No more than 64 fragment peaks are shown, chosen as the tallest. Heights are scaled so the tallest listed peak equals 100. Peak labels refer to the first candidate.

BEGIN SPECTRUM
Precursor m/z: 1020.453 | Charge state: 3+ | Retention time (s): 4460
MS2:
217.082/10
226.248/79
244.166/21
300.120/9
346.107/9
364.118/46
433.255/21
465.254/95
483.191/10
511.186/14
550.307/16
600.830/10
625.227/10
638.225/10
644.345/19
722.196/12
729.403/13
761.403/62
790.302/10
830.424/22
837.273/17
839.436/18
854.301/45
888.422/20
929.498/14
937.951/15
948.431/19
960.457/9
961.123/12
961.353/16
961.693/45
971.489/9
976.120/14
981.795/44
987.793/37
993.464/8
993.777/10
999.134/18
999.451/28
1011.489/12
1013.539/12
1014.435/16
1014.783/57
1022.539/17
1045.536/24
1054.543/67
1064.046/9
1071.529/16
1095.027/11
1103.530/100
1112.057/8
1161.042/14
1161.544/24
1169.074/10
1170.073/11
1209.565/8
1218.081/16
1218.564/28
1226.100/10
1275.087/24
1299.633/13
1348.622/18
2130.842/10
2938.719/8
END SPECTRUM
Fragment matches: 929.498 = y8 | 465.254 = y8++ | 550.307 = y10++ | 600.830 = y11++ | 644.345 = y12++ | 761.403 = y14++ | 888.422 = y16++ | 937.951 = y17++ | 1011.489 = y18++ | 1103.530 = y20++ | 1161.042 = y21++ | 1275.087 = y23++ | 1348.622 = y24++ | 948.431 = y25+++ | 217.082 = b2 | 364.118 = b3 | 511.186 = b4 | 625.227 = b5 | 854.301 = b7 | 2130.842 = b19 | 433.255 = y8-CH4SO++ | 729.403 = y14-CH4SO++ | 839.436 = y16-H3PO4++ | 1054.543 = y20-H3PO4++ | 1071.529 = y20-CH4SO++ | 1112.057 = y21-H3PO4++ | 1169.074 = y22-H3PO4++ | 1226.100 = y23-H3PO4++ | 1299.633 = y24-H3PO4++ | 300.120 = b3-CH4SO | 346.107 = b3-H2O | 790.302 = b7-CH4SO | 837.273 = b7-NH3 | 483.191 = a4 | 987.793 = precursor-H3PO4+++ | 1014.783 = precursor-NH3+++ | 1161.544 = y21++ 13C
Candidate sequences: {"TDM(ox)FNNDPSFVSS(ph)PHSTGIPGSM(ox)RPLR": "favoured", "TDM(ox)FNNDPSFVS(ph)SPHSTGIPGSM(ox)RPLR": "outside chance"}

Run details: This one is from Arabidopsis thaliana. For digestion, trypsin was used. The mass spectrometer used was Q Exactive, with HCD as the fragmentation method.